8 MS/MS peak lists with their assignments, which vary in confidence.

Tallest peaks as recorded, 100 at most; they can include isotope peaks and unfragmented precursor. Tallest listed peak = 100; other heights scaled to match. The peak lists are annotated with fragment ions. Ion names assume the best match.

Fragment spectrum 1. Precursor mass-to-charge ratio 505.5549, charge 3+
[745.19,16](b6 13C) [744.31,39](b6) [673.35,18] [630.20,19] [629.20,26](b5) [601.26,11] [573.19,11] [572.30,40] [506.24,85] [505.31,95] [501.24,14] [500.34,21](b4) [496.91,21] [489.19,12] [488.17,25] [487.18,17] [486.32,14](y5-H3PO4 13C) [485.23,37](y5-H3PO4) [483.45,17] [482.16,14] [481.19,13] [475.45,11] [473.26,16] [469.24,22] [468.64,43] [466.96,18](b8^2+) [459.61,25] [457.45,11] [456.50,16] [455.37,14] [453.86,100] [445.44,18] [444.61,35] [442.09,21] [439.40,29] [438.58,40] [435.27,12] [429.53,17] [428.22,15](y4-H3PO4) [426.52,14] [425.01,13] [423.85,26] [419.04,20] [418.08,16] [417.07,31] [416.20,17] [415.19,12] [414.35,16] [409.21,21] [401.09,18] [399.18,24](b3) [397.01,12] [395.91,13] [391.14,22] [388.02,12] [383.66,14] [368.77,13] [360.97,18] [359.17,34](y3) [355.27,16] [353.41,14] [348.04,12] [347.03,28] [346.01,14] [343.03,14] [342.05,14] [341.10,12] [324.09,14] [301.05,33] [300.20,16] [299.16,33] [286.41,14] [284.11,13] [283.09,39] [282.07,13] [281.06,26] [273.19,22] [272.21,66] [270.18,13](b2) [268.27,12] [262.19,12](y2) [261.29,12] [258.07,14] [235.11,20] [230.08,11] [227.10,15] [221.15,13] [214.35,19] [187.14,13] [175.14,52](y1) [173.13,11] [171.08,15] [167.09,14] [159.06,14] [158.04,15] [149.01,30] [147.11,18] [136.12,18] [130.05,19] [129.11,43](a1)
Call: RLETEDTSGS[Phospho]PSR
How sure: high
Modified residues: phosphorylation on S10 | Chemical formula: C56H96N19O28P | Backbone bonds with an ion: 9 of 12 | Protein: Lamin-B2 (Lmnb2, P21619) | Organism: Mus musculus

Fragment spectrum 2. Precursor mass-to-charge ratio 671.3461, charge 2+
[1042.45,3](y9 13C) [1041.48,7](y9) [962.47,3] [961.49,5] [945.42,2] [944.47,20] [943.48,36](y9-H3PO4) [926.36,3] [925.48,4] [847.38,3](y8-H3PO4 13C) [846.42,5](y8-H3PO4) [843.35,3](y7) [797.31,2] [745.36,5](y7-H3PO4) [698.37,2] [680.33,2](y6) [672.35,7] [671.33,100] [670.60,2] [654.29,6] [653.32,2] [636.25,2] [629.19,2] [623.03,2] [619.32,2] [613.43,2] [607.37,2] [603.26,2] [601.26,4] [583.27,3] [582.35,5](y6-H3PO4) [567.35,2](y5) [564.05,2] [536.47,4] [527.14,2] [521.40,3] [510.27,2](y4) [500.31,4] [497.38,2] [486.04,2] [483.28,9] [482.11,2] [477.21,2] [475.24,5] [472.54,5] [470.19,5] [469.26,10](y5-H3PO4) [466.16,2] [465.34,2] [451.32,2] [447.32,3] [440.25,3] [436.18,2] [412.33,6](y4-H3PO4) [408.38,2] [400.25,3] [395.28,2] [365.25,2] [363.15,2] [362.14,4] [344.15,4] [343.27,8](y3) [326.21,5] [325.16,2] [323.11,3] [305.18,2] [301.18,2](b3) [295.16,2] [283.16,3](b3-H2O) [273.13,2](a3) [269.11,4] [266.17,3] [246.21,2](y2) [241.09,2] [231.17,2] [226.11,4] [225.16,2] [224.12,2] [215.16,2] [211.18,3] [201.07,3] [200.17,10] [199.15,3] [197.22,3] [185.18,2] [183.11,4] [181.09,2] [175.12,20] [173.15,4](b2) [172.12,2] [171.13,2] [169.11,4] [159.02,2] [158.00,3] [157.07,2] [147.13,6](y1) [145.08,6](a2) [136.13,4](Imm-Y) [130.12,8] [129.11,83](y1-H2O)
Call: TAKPTYLGS[Phospho]PVK
How sure: very high
Modified residues: phosphorylation on S9 | Chemical formula: C58H97N14O20P | Backbone bonds with an ion: 9 of 11 | Protein: MAP7 domain-containing protein 2 (Map7d2, A2AG50) | Organism: Mus musculus

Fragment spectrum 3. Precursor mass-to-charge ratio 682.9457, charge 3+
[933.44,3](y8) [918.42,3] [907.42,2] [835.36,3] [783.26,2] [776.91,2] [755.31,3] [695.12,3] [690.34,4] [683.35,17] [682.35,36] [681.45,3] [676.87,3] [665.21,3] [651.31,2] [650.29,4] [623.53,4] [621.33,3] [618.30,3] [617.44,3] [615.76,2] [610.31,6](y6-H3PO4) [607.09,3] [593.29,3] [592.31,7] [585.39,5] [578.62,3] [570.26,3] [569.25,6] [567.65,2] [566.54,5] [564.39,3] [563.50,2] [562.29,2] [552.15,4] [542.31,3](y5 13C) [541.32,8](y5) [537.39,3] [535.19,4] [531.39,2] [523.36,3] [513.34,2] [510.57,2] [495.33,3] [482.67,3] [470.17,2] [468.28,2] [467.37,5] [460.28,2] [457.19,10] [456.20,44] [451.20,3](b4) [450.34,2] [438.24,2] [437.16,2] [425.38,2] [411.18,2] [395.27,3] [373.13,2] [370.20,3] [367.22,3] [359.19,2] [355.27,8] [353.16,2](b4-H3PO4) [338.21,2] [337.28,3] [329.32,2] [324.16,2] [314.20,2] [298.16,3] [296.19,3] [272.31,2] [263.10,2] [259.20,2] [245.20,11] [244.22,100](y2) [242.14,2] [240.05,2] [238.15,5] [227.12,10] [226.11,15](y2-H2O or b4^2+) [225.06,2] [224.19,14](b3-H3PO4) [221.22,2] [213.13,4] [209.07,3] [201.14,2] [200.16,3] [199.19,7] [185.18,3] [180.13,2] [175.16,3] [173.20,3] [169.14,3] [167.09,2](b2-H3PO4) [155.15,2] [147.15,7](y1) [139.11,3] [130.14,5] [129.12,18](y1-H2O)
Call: S[Phospho]PGEAKS[Phospho]PAEPKS[Phospho]PAEPK
How sure: very high
Modified residues: phosphorylation on S1, phosphorylation on S7 and phosphorylation on S13 | Chemical formula: C78H130N21O37P3 | Backbone bonds with an ion: 5 of 17 | Protein: Neurofilament heavy polypeptide (Nefh, P19246) | Organism: Mus musculus

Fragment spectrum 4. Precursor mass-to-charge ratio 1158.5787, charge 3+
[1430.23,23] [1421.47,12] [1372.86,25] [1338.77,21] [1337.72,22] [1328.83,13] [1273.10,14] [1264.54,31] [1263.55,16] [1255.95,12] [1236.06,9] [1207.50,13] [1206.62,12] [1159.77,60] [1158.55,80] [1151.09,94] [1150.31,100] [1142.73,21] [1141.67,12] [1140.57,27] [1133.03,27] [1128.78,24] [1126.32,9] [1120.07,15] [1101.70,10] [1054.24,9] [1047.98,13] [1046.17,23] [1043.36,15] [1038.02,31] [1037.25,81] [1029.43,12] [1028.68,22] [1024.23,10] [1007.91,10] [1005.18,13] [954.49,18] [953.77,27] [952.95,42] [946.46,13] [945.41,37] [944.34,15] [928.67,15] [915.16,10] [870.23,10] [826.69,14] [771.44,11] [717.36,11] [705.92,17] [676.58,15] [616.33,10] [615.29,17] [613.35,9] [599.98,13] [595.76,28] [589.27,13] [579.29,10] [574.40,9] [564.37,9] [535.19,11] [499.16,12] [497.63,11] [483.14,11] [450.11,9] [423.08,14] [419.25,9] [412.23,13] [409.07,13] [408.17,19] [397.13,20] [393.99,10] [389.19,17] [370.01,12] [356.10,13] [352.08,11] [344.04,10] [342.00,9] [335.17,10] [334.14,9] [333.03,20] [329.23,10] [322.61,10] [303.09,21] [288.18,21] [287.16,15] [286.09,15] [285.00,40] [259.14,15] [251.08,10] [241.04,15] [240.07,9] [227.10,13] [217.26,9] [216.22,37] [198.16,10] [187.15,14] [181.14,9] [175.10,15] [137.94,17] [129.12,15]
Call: unassigned

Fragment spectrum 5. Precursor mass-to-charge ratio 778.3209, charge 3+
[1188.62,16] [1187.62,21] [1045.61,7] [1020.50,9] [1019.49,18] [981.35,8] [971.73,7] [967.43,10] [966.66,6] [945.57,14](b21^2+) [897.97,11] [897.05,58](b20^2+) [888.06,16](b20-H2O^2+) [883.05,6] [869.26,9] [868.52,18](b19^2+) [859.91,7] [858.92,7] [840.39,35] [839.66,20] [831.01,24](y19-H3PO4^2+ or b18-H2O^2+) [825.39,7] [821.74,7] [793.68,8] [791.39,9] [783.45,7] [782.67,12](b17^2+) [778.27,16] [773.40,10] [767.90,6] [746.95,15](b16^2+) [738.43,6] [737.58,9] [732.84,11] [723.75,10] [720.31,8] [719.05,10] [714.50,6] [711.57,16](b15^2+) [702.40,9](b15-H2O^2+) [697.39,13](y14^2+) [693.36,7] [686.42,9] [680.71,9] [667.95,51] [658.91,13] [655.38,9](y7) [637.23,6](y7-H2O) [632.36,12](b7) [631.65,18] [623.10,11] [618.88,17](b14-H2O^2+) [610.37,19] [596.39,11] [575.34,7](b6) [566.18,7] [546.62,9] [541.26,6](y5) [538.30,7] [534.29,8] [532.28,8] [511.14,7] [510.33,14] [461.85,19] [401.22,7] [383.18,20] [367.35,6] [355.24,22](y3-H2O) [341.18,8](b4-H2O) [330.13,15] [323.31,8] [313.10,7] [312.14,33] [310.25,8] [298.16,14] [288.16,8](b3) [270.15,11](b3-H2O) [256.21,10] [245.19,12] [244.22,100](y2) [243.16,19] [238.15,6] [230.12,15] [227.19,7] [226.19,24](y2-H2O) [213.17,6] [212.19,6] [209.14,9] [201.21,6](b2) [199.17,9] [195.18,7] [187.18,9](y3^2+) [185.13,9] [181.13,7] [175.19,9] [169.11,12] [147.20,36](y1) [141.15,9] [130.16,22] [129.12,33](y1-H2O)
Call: AESAESGGPPGAQDS[Phospho]AADGGPAEPK
How sure: moderate
Alternatives: AESAES[Phospho]GGPPGAQDSAADGGPAEPK - very low; AES[Phospho]AESGGPPGAQDSAADGGPAEPK - very low
Protein: Ubiquilin-1 (Ubqln1, Q8R317) | Organism: Mus musculus

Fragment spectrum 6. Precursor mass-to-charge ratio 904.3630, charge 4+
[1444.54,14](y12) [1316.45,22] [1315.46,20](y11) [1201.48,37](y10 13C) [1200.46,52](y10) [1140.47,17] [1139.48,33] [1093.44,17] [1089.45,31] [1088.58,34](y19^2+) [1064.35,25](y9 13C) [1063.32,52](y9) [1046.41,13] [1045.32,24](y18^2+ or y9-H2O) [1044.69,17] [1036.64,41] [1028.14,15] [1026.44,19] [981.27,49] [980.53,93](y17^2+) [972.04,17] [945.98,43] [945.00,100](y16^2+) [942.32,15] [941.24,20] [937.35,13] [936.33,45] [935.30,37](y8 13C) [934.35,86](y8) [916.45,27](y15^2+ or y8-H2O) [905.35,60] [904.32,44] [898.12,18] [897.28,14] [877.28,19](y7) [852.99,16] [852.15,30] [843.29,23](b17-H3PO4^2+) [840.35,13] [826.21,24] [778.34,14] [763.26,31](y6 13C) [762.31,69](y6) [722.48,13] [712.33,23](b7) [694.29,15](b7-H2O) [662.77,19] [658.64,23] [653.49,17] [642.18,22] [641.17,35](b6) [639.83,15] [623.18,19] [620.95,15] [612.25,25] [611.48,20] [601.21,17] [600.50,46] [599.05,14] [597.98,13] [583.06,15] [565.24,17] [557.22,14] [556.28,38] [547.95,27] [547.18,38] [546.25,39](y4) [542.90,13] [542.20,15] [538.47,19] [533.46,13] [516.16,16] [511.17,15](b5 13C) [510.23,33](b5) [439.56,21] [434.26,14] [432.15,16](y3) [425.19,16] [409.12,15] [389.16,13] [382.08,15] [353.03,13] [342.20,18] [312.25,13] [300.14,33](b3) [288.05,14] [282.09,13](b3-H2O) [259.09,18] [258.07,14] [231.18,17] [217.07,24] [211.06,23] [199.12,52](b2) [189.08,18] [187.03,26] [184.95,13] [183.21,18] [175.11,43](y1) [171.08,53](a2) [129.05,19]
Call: TPTPLMANDS[Phospho]TETSEAGEEEEDHEGDSENKER
How sure: very low
Alternatives: TPTPLMANDST[Phospho]ETSEAGEEEEDHEGDSENKER - very low; TPTPLMANDSTET[Phospho]SEAGEEEEDHEGDSENKER - very low; TPTPLMANDSTETS[Phospho]EAGEEEEDHEGDSENKER - very low
Protein: Synaptic vesicle membrane protein VAT-1 homolog-like (Vat1l, Q80TB8) | Organism: Mus musculus

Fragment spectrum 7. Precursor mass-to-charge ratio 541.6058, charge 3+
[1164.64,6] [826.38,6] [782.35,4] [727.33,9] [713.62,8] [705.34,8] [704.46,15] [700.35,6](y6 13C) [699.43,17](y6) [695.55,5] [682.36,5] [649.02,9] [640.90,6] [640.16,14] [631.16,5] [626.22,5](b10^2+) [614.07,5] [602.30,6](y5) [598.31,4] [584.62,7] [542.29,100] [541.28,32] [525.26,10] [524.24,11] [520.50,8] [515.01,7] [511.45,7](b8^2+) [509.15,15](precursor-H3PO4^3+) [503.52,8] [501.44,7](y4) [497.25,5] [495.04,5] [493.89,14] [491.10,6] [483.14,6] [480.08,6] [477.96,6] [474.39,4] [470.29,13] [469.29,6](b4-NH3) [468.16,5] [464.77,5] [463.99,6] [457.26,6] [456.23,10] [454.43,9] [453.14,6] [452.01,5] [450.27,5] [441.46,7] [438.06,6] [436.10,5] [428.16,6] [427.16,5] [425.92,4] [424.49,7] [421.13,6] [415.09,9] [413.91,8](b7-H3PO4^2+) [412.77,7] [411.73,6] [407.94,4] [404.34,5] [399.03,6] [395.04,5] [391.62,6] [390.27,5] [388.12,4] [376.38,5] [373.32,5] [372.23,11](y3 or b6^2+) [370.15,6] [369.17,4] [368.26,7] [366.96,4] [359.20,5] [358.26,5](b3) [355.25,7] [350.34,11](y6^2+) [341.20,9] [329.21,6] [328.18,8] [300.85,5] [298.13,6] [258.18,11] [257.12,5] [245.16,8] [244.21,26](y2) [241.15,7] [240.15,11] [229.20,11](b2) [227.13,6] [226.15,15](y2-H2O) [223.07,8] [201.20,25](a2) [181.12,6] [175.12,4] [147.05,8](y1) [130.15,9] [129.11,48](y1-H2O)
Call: VEEKKET[Phospho]PTEKPK
How sure: very high
Modified residues: phosphorylation on T7 | Chemical formula: C67H116N17O27P | Backbone bonds with an ion: 8 of 12 | Protein: Neurofilament heavy polypeptide (Nefh, P19246) | Organism: Mus musculus

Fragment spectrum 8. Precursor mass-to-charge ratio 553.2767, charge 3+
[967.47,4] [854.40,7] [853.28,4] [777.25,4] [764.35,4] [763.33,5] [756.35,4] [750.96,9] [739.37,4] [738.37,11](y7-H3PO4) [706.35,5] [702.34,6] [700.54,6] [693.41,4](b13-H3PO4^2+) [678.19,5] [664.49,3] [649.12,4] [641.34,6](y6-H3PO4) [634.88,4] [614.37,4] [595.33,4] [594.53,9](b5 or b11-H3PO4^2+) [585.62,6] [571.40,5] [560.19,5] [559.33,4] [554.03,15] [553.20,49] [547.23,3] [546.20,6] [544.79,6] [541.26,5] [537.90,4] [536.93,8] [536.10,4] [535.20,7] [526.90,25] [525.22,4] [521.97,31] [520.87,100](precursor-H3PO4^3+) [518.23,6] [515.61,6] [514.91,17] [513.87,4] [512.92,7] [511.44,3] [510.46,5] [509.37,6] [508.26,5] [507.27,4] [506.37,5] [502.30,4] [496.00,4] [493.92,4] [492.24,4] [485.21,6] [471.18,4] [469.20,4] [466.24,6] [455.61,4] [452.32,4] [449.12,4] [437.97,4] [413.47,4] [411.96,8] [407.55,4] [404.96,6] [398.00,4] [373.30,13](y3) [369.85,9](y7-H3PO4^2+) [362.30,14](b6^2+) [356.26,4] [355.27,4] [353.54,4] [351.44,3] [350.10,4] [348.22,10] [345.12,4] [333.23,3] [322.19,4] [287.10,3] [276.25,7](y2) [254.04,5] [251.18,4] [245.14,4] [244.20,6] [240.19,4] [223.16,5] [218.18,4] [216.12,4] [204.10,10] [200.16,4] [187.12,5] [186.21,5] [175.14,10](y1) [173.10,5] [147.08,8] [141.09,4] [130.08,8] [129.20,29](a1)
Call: RPRPSEVPAQS[Phospho]PTR
How sure: very high
Modified residues: phosphorylation on S11 | Chemical formula: C66H113N24O24P | Backbone bonds with an ion: 4 of 13 | Protein: Ankyrin repeat domain-containing protein 27 (Ankrd27, Q3UMR0) | Organism: Mus musculus

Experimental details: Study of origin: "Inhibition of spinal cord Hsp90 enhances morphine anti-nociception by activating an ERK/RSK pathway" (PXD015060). The analysed material came from Mus musculus. Note that the instrument was Orbitrap Fusion Lumos. MS2 resolution: low (0.5 m/z tolerance).